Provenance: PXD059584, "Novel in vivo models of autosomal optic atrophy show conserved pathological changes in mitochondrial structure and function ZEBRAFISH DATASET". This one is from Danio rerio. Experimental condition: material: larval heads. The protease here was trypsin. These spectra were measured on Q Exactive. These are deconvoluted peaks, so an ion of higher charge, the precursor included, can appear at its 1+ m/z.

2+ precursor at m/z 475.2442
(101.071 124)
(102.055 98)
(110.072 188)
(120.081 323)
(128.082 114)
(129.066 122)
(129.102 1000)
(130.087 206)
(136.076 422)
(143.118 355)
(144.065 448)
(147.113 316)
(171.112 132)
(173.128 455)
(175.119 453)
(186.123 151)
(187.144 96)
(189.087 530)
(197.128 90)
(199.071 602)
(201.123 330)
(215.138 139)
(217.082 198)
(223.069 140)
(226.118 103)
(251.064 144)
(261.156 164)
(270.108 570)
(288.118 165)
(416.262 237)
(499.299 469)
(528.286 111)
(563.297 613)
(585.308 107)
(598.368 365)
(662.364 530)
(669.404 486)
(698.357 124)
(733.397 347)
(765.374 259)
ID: DTAVM(ox)QLR
Probability: 99%
Molecular formula: C38H68N12O14S
Calculated mass: 948.4699 Da
Precursor error: +4.2 ppm
Share of listed intensity explained: 48%
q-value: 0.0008
Source protein: Coatomer subunit alpha (copa, Q6DRK5)
Species: Danio rerio
Observed mass: 948.474 Da
Identified fragments:
(101.071 124) "immonium Q"
(102.055 98) "n/a"
(110.072 188) "n/a"
(120.081 323) "n/a"
(128.082 114) "n/a"
(129.066 122) "n/a"
(129.102 1000) "n/a"
(130.087 206) "n/a"
(136.076 422) "n/a"
(143.118 355) "n/a"
(144.065 448) "n/a"
(147.113 316) "n/a"
(171.112 132) "n/a"
(173.128 455) "n/a"
(175.119 453) "y1"
(186.123 151) "n/a"
(187.144 96) "n/a"
(189.087 530) "a2"
(197.128 90) "n/a"
(199.071 602) "b2-H2O"
(201.123 330) "n/a"
(215.138 139) "n/a"
(217.082 198) "b2"
(223.069 140) "n/a"
(226.118 103) "n/a"
(251.064 144) "n/a"
(261.156 164) "n/a"
(270.108 570) "b3-H2O"
(288.118 165) "b3"
(416.262 237) "y3"
(499.299 469) "y4-CH4SO"
(528.286 111) "n/a"
(563.297 613) "y4"
(585.308 107) "n/a"
(598.368 365) "y5-CH4SO"
(662.364 530) "y5"
(669.404 486) "y6-CH4SO"
(698.357 124) "n/a"
(733.397 347) "y6"
(765.374 259) "n/a"